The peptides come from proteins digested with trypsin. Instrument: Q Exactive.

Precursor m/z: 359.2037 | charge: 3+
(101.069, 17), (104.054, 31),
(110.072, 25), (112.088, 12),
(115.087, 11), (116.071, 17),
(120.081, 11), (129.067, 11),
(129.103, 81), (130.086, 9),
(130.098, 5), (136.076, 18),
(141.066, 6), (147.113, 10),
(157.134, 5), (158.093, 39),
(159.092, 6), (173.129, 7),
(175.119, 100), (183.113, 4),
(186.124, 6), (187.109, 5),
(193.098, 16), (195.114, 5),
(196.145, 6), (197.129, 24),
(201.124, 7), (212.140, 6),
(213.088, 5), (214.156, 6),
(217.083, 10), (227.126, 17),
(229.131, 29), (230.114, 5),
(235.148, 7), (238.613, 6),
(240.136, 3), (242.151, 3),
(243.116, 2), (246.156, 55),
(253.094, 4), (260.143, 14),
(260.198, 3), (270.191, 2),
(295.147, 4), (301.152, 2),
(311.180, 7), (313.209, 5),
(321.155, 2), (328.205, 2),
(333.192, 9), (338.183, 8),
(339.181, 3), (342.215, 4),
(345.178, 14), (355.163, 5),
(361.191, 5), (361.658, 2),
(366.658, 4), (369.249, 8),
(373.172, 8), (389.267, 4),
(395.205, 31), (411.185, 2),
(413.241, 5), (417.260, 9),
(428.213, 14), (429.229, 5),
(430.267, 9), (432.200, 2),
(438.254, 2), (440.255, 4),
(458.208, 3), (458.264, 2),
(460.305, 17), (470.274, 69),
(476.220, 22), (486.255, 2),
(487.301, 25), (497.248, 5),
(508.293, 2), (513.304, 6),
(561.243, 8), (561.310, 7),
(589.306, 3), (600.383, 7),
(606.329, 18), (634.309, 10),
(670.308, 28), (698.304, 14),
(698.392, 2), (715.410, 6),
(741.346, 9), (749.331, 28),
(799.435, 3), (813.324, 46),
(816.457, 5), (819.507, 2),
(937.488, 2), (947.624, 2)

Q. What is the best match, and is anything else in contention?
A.
1. MKTDIQIAR, 0.99

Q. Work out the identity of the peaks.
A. {"104.05": "M immonium", "112.09": "R-NH3 immonium", "158.09": "y1-NH3", "175.12": "y1", "229.13": "y2-NH3", "238.61": "b4(2+)", "243.12": "b2-NH3", "246.16": "y2", "260.14": "b2", "333.19": "a3", "342.22": "y3-NH3", "345.18": "internal-KTD", "361.19": "b3", "458.21": "b4-H2O", "458.26": "internal-KTDI", "470.27": "y4-NH3", "476.22": "b4", "487.30": "y4", "561.31": "a5", "589.31": "b5", "600.38": "y5", "698.39": "y6-NH3", "715.41": "y6", "799.44": "y7-NH3", "816.46": "y7"}

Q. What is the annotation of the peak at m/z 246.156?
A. m/z 246.156: y2, the last 2 residues (AR), charge 1+.